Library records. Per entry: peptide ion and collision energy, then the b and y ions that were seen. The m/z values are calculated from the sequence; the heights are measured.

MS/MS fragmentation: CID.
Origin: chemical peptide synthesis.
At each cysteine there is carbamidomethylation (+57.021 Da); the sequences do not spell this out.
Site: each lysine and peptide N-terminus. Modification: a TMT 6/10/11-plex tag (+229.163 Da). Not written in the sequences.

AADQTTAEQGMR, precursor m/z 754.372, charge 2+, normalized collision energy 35
301.207 120 b1
346.163 40 y6++
363.181 30 y3
372.244 100 b2
487.271 999 b3
491.239 370 y4
615.330 110 b4
620.282 40 y5
691.319 60 y6
716.378 100 b5
792.367 90 y7
817.425 80 b6
888.462 110 b7
893.415 80 y8
1017.505 350 b8
1021.473 809 y9
1136.500 130 y10
1145.564 80 b9
1202.585 60 b10
1207.537 170 y11
1333.625 100 b11

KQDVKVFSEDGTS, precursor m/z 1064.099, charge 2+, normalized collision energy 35
587.428 40 b1
693.458 100 b6++
715.487 20 b2
766.992 100 b7++
810.508 30 b8++
830.514 260 b3
875.029 130 b9++
929.582 30 b4
932.543 999 b10++
961.054 60 b11++
1011.577 100 b12++
1198.615 30 y9
1286.840 20 b5
1297.684 140 y10
1385.908 10 b6
1412.711 10 y11
1540.769 10 y12

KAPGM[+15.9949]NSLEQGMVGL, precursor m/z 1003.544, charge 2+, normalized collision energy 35
580.829 26 b7++
587.428 289 b1
604.312 26 y6
637.371 79 b8++
658.465 289 b2
701.892 210 b9++
733.355 105 y7
755.518 53 b3
765.921 289 b10++
794.432 526 b11++
846.439 289 y8
859.952 999 b12++
909.486 815 b13++
937.997 657 b14++
959.575 131 b5
1073.618 26 b6
1160.650 53 b7
1273.734 79 b8
1348.624 237 y13
1402.776 79 b9
1419.661 53 y14

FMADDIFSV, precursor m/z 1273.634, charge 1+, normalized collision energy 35
377.239 20 b1
508.279 60 b2
579.316 70 b3
694.343 320 b4
695.325 20 y6
809.370 999 b5
897.402 20 y8
922.454 549 b6
1069.523 559 b7
1156.555 280 b8